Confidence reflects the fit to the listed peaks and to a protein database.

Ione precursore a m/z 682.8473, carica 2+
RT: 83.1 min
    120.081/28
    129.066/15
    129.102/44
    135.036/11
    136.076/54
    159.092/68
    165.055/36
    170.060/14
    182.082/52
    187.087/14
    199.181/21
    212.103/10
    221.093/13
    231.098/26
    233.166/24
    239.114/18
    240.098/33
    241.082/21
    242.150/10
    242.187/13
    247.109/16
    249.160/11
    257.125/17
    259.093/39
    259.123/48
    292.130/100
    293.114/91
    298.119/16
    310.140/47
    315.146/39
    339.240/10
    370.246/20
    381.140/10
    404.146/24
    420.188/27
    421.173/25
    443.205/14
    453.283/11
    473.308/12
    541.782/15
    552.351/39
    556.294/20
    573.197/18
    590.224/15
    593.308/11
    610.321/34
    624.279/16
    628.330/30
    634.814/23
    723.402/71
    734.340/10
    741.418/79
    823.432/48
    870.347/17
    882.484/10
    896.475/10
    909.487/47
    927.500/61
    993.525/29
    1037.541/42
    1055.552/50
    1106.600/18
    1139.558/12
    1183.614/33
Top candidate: EEIKQIWQQY (0.99)
Elemental formula: C63H93N15O19; Calculated monoisotopic mass: 1363.6772 Da; Mass error: +2.1 ppm; Intensity explained: 63%; Backbone bonds with an ion: 7 of 9; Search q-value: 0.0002; Precursor neutral mass: 1363.680 Da
Fragment ions: 292.130 y2-H2O | 293.114 y2-NH3 | 741.418 b6 | 723.402 b6-H2O | 159.092 imm W | 927.500 b7 | 136.076 imm Y | 182.082 y1 | 1055.552 b8 | 310.140 y2 | 909.487 b7-H2O | 1037.541 b8-H2O | 315.146 int. WQ | 259.093 b2 | 610.321 b5-H2O | 1183.614 b9 | 628.330 b5 | 993.525 y7 | 420.188 y3-H2O | 231.098 a2 | 421.173 y3-NH3 | 241.082 b2-H2O | 370.246 int. IKQ | 1106.600 y8 | 257.125 int. QQ | 624.279 y4 | 443.205 int. WQQ | 242.187 int. IK | 242.150 int. QI

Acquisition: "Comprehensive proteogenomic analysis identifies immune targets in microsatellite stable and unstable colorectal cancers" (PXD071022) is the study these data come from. Organism(s): Homo sapiens. Conditions of this sample: material: primary tumor tissue (colon); clinical group: colorectal signet ring cell carcinoma; extract: HLA class I peptides (W6/32 immunoprecipitation). No protease was used to prepare these peptides. Acquisition was done on Orbitrap Ascend.